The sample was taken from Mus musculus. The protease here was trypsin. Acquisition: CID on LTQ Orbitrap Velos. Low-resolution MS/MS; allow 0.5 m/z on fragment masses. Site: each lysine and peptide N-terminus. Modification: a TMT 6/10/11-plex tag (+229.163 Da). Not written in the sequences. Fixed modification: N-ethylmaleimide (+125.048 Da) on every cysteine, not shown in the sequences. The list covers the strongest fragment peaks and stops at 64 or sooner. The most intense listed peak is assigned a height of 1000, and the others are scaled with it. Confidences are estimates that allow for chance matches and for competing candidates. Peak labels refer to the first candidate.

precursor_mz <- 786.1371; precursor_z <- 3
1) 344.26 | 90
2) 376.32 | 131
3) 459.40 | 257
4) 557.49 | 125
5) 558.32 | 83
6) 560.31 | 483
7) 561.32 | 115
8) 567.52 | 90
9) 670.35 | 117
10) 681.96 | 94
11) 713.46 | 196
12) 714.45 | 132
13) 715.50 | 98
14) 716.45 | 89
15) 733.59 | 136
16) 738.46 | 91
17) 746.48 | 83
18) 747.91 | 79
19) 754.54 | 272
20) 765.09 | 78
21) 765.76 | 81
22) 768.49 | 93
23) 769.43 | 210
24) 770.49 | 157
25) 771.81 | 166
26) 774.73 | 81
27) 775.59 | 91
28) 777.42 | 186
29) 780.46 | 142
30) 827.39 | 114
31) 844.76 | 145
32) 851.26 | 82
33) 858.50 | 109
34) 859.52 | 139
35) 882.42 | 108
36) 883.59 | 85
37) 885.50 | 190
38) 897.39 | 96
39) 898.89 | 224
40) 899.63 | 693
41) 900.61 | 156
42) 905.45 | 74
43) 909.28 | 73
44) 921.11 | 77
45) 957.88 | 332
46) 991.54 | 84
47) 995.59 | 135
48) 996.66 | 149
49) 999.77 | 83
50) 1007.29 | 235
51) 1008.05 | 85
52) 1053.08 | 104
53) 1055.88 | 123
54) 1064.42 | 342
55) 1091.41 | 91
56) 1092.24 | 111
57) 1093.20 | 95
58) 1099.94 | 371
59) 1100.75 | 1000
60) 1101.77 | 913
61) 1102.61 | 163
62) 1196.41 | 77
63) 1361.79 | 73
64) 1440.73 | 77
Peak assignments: y1+ +K (376.32), y3+ +PS (560.31), y4++ +K (459.40), y6++ +SE (567.52), y7+ +C (1361.79), y12++ (957.88), y13++ +V (1007.29), b1+ +N (344.26), b4+ +VNL (670.35), b5+ +V (769.43), b6+ +L (882.42), b7+ +L (995.59), b11++ (898.89), b13++ +PS (991.54), precursor-H2O+++ (780.46), y3+ 13C (561.32)
Peptide call: NVNLVLLCSEKPSK
Confidence: 99%
Modifications: only the fixed ones
Formula: C97[13C]12H185N22[15N]3O29S
Protein: Zinc finger RNA-binding protein (Zfr, O88532)
Position in protein: 805-818
Species: Mus musculus
Precursor neutral mass: 2355.389 Da